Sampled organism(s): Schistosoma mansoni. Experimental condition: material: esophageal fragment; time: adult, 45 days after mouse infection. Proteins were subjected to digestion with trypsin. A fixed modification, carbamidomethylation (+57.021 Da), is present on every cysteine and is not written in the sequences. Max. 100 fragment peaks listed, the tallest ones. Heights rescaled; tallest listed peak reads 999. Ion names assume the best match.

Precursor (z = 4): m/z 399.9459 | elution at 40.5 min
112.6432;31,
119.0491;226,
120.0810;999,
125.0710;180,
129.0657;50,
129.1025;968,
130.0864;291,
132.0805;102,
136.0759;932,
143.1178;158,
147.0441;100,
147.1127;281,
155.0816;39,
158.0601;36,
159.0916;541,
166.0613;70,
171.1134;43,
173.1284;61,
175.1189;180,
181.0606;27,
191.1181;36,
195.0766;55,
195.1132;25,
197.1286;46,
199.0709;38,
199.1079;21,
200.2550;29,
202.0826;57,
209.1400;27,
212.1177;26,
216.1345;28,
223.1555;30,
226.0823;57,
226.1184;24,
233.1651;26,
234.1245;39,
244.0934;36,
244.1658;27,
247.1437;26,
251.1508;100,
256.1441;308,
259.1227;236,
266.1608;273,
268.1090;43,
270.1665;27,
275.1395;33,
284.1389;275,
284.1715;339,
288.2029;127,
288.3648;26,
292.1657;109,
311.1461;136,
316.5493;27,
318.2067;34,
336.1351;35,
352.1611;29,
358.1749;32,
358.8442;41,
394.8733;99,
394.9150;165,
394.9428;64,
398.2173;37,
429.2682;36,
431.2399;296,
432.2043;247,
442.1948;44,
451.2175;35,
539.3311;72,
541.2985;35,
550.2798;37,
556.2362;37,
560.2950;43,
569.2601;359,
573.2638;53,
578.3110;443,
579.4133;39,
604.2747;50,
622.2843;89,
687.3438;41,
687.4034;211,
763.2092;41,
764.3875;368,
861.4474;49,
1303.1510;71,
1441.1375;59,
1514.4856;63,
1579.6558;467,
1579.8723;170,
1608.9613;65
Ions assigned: 120.0810 -> immonium F | 129.1025 -> y1-H2O | 136.0759 -> immonium Y | 159.0916 -> immonium W | 578.3110 -> y4 | 764.3875 -> y5 | 284.1715 -> y2 | 431.2399 -> y3 | 130.0864 -> y1-NH3 | 147.1127 -> y1 | 266.1608 -> y2-H2O | 432.2043 -> internal FFH | 292.1657 -> b2 | 622.2843 -> b5 | 604.2747 -> b5-H2O | 861.4474 -> y6 | 560.2950 -> y4-H2O | 275.1395 -> b2-NH3
Candidate: YKSNENPWFFHK - 99%
Mods: none
Backbone bonds with an ion: 8 of 11
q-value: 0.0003
Protein match: Large ribosomal subunit protein eL27 (G4VF81)
Measured neutral mass: 1595.754 Da
Residues the ladder does not order: Y1-K2, S3-E5